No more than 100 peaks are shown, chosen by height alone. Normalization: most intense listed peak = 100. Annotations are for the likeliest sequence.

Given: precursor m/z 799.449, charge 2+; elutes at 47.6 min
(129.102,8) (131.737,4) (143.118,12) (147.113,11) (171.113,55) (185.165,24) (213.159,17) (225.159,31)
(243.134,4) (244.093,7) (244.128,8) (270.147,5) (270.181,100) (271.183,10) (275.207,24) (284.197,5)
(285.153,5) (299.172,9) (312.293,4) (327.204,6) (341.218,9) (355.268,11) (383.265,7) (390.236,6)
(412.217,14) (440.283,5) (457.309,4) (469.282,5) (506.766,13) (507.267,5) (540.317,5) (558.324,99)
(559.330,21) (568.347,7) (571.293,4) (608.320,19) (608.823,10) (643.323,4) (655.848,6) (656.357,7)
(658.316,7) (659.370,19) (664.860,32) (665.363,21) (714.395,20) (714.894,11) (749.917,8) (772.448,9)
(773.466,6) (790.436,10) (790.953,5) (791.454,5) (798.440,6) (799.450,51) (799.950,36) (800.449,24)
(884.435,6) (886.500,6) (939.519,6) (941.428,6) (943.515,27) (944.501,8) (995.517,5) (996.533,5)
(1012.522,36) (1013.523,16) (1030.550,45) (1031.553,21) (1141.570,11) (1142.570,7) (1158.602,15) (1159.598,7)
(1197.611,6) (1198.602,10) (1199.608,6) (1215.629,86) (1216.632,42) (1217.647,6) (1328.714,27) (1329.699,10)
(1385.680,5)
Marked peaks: y1-H2O = 129.102 | a2 = 143.118 | y1 = 147.113 | b2 = 171.113 | int VI-CO = 185.165 | int VI = 213.159 | int DK = 244.128 | b3 = 270.181 | b3 13C = 271.183 | y2 = 275.207 | int AVI = 284.197 | int GNL = 285.153 | int IGQ = 299.172 | int AVIG = 341.218 | a4 = 355.268 | b4 = 383.265 | y3 = 390.236 | int PADK = 412.217 | b5 = 440.283 | y5-H2O = 540.317 | y5 = 558.324 | y5 13C = 559.330 | b6 = 568.347 | y11-NH3++ = 571.293 | y12++ = 608.320 | y12++ 13C = 608.823 | y6 = 659.370 | y13++ = 664.860 | y13++ 13C = 665.363 | y14++ = 714.395 | y14++ 13C = 714.894 | y15++ = 749.917 | y7 = 772.448 | prec-H2O++ = 790.436 | prec++ = 799.450 | prec++ 13C = 799.950 | prec++ 13C2 = 800.449 | y8 = 886.500 | b10 = 939.519 | y9 = 943.515 | y10 = 1030.550 | y10 13C = 1031.553 | y11 = 1158.602 | y11 13C = 1159.598 | y12-H2O = 1197.611 | y12-NH3 = 1198.602 | y12-NH3 13C = 1199.608 | y12 = 1215.629 | y12 13C = 1216.632 | y13 = 1328.714
Sequence: VAVIGQSGNLTPADKK
Posterior probability: 99%
Modified residues: none; Theoretical neutral mass: 1596.8835 Da; Bonds covered: 14 of 15; Source protein: Pyrimidine-nucleoside phosphorylase (BATR1942_17740, A0ABM5M2R0); Organism: Bacillus atrophaeus

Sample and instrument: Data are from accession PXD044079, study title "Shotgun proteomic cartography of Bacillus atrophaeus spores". Source organism: Bacillus atrophaeus ATCC 9372. Digestion protease: trypsin. Spectra from Q Exactive HF.